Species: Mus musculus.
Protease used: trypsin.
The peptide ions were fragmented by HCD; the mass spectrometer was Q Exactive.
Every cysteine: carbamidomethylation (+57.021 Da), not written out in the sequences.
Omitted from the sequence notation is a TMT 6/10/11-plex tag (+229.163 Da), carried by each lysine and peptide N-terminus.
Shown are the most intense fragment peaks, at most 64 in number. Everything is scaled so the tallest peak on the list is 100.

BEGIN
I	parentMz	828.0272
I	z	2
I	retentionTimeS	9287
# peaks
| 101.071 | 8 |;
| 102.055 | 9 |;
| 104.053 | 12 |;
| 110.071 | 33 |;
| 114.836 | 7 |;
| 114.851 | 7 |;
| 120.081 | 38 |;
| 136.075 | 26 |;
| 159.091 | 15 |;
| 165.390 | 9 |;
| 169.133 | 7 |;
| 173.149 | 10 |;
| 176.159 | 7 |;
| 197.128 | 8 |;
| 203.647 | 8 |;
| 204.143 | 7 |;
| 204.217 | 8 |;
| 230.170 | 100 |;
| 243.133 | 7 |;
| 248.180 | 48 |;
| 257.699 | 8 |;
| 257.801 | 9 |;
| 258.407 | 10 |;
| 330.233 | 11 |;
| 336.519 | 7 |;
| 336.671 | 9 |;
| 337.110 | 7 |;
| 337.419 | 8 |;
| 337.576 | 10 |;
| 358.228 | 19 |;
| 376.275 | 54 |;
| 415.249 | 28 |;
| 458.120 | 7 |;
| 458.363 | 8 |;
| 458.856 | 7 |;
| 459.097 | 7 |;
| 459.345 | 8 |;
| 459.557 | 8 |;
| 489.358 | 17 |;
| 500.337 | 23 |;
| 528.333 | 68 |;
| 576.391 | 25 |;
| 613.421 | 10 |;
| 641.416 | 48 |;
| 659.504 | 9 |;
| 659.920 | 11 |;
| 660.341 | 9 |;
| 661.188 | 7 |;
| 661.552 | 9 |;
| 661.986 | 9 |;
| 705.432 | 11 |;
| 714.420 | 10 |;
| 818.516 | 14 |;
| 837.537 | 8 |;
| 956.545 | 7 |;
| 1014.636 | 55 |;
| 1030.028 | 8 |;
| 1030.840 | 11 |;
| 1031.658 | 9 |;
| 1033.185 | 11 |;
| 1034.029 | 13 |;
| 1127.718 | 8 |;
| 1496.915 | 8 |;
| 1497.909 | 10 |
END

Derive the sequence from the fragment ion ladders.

Precursor m/z = 828.0272, charge = 2+, neutral mass = 1654.040 Da.

y ladder from the C-terminus, baseline water + proton = 19.018:
y1 376.275: +357.257 = K(+229.16)
y2 489.358: +113.083 = L/I
y3 576.391: +87.033 = S
y4 705.432: +129.041 = E
y5 818.516: +113.084 = L/I
y7 1014.636: +196.120 = a gap (could be P + V, in either order)
y8 1127.718: +113.082 = L/I
What is left from the last y ion to MH+: 527.33 = residues not identified by this step

The b series goes from the N-terminus, and its starting value is a proton (1.007):
b1 358.228: +357.221 = Q with the terminal +229.16
b2 415.249: +57.021 = G
b3 528.333: +113.084 = L/I
b4 641.416: +113.083 = L/I
b6 837.537: +196.121 = a gap (could be P + V, in either order)

Sequence with mass gaps: QGLL<196.121>LESLK. Leu and Ile weigh the same, so both are written L.

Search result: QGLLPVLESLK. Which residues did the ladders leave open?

The gap of 196.121 is PV, calculated 196.121.
Total: 1654.043 Da calculated, 1654.040 Da from the precursor.

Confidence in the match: 0.99
Labelled peaks: 101.071 imm Q, 102.055 imm E, 230.170 whole tag, 330.233 a1, 358.228 b1, 376.275 y1, 415.249 b2, 489.358 y2, 500.337 a3, 528.333 b3, 576.391 y3, 613.421 a4, 641.416 b4, 705.432 y4, 818.516 y5, 837.537 b6, 1014.636 y7, 1127.718 y8